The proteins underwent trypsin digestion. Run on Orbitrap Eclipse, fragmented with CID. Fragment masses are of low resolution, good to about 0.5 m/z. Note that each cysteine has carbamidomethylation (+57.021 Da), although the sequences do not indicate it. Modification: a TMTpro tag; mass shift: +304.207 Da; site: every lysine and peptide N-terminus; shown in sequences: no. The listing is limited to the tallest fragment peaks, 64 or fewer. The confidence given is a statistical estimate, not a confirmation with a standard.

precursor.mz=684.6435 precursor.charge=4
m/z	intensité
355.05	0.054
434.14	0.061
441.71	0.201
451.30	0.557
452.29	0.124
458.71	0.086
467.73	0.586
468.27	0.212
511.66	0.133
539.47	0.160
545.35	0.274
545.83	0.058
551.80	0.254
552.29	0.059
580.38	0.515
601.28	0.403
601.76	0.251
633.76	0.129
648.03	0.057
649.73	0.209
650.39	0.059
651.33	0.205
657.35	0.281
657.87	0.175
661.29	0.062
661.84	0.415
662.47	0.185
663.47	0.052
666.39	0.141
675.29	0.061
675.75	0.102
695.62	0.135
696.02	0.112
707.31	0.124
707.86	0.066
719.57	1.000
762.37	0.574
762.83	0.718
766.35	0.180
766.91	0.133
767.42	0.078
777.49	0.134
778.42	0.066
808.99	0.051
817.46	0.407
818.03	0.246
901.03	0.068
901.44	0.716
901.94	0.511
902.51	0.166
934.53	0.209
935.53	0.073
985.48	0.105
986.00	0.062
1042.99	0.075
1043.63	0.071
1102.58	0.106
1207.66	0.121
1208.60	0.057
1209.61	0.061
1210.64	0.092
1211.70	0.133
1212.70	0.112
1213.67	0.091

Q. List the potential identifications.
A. HVYGEKPITPAPADAEK - secure, 99%

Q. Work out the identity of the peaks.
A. 451.30 y1+ +K | 580.38 y2+ +E | 651.33 y3+ +A | 766.35 y4+ +D | 934.53 y6+ +PA | 467.73 y6++ | 1102.58 y8+ +PA | 551.80 y8++ | 707.31 y11++ +PIT | 661.84 b6++ | 766.91 b8++ +PI | 511.66 b8+++ | 817.46 b9++ +T | 545.35 b9+++ | 901.44 b11++ +PA | 633.76 b12+++ +P | 985.48 b13++ +A | 1042.99 b14++ +D | 696.02 b14+++ | 719.57 b15+++ +A | 762.83 b16+++ +E | 452.29 y1+ M+1 | 935.53 y6+ M+1

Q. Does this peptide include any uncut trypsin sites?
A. None.